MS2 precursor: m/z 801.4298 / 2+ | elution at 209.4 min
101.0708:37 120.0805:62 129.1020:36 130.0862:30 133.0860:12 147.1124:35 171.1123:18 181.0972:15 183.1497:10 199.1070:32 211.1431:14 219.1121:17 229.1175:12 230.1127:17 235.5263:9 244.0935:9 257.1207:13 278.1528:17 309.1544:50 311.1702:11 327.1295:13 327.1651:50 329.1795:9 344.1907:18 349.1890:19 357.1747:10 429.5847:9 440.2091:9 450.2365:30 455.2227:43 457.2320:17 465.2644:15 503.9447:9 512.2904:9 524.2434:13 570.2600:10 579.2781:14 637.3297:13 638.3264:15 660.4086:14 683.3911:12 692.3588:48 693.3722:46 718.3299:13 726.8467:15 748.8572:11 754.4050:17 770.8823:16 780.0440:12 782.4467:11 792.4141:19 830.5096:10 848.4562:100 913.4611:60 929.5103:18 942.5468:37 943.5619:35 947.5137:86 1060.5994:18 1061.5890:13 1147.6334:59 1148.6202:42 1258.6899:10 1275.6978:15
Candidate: PTQQSLVGVLETAMK, probability 0.99
Molecular formula: C69H120N18O23S | Matched intensity: 59% | Protein's organism: Homo sapiens
Ion assignments:
848.4562: y8
947.5137: y9
1147.6334: y11
309.1544: b3-H2O
327.1651: b3
692.3588: y6
693.3722: y13-H2O++
455.2227: b4
101.0708: Imm-Q
129.1020: y1-H2O
147.1124: y1
199.1070: b2
450.2365: y4
130.0862: y1-NH3
349.1890: y3
1060.5994: y10
171.1123: a2
929.5103: y9-H2O
754.4050: b7
278.1528: y2
230.1127: internal TQ
181.0972: b2-H2O
1275.6978: y12
579.2781: y5
637.3297: b6-H2O
524.2434: b5-H2O
311.1702: internal QSL-H2O
329.1795: internal QSL

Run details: Origin (species): Homo sapiens. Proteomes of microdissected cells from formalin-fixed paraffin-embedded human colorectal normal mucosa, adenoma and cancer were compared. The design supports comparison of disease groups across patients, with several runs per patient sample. Recorded for this sample: material: colorectal tissue, microdissected cells (FFPE); clinical group: normal mucosa. The enzyme used for digestion was trypsin. Fragmentation was done with HCD.